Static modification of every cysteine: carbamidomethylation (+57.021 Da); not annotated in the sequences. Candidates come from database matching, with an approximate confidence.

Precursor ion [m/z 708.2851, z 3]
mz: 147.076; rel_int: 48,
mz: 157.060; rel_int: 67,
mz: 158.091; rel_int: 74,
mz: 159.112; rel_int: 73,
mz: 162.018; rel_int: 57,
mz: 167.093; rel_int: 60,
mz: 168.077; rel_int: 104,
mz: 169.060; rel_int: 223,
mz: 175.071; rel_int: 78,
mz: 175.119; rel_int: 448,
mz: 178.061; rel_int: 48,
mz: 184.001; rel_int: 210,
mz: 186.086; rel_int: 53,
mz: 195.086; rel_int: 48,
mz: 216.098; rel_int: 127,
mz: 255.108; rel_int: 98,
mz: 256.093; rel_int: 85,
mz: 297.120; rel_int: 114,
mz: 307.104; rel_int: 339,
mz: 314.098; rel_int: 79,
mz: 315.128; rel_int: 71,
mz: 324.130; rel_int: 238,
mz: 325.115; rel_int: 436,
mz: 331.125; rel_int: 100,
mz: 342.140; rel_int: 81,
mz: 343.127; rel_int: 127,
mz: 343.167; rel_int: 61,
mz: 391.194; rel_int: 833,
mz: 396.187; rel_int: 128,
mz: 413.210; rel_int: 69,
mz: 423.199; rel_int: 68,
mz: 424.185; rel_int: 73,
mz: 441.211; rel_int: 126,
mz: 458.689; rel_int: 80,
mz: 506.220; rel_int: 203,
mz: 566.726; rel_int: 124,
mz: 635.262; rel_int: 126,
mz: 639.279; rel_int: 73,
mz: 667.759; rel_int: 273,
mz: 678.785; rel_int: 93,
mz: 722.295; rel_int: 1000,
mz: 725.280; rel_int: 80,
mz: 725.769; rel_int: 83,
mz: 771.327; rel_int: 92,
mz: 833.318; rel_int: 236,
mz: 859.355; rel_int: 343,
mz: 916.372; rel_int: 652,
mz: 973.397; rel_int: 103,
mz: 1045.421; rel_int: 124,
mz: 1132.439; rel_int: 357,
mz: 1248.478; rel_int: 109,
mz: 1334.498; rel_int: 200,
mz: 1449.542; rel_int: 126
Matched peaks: 175.119 is y1, 391.194 is y3, 506.220 is y4, 635.262 is y5, 722.295 is y6, 859.355 is y7, 916.372 is y8, 458.689 is y8++, 1045.421 is y9, 1132.439 is y10, 566.726 is y10++, 1334.498 is y12, 667.759 is y12++, 1449.542 is y13, 725.280 is y13++, 186.086 is b2, 168.077 is b2-H2O, 169.060 is b2-NH3, 255.108 is b3-H2O, 256.093 is b3-NH3, 342.140 is b4-H2O, 343.127 is b4-NH3, 441.211 is b5-H2O, 771.327 is b8-H2O, 973.397 is b10-H2O, 158.091 is a2, 147.076 is internal SS-CO, 157.060 is internal SS-H2O, 167.093 is internal GH-CO, 175.071 is internal SS, 195.086 is internal GH, 216.098 is internal SQ, 324.130 is internal EGH, 331.125 is internal SQD
Candidate: QGSSVSQDSDSEGHSEDSER [99%]
Modified residues: none
Theoretical neutral mass: 2121.8319 Da
Bond coverage: 12 of 19
Protein's organism: Homo sapiens

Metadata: The sample was obtained from Homo sapiens. Conditions of this sample: material: skin, hip; extract: cellular fraction (NaCl/CHAPS). Digestion: trypsin. Data acquired on LTQ Orbitrap Velos.